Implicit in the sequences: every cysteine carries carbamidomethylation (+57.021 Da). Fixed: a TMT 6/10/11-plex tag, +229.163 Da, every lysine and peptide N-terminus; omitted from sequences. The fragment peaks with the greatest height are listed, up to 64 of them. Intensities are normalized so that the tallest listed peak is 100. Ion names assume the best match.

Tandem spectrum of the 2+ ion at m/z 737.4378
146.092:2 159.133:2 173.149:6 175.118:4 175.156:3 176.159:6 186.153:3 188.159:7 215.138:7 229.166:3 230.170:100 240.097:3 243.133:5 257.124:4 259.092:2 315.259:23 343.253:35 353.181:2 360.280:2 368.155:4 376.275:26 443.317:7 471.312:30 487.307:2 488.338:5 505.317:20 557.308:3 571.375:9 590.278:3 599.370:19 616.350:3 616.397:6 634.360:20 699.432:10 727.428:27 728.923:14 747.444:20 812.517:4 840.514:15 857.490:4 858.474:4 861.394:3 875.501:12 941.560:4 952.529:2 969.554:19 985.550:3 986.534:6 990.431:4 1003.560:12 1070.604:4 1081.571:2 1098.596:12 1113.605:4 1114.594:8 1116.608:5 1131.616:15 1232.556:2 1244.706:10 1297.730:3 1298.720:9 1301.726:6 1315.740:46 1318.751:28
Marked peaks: 215.138 is internal LE-CO, 230.170 is tag ion, 243.133 is internal LE, 257.124 is internal QQ, 259.092 is internal EQ[+0.9840], 315.259 is a1+, 343.253 is b1+, 376.275 is y1+, 443.317 is a2+, 471.312 is b2+, 487.307 is y2-H2O+, 505.317 is y2+, 557.308 is y7-H2O++, 571.375 is a3+, 599.370 is b3+, 616.350 is y3-H2O+, 634.360 is y3+, 699.432 is a4+, 727.428 is b4+, 728.923 is parent-NH3++, 747.444 is y4+, 812.517 is a5+, 840.514 is b5+, 857.490 is y5-H2O+, 858.474 is y5-NH3+, 875.501 is y5+, 941.560 is a6+, 952.529 is b6-NH3+, 969.554 is b6+, 985.550 is y6-H2O+, 986.534 is y6-NH3+, 1003.560 is y6+, 1070.604 is a7+, 1081.571 is b7-NH3+, 1098.596 is b7+, 1113.605 is y7-H2O+, 1114.594 is y7-NH3+, 1131.616 is y7+
Suggested sequence: LQQQLEQ[+0.9840]K
Posterior probability: 99%
Intensity explained: 74%
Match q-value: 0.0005
Source protein: Restin homolog (CLIP-190, Q9VJE5)
Species: Drosophila melanogaster
Measured neutral mass: 1472.861 Da

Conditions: Source organism: Drosophila melanogaster. Conditions of this sample: material: embryos; time: 18-24 h after egg laying; extract: anti-HA immunoprecipitation; mixed conditions: BRWD3-HA IP and Oregon-R control IP, 3 replicates each. The sample was digested using trypsin. Fragmentation: HCD; instrument: Orbitrap Fusion.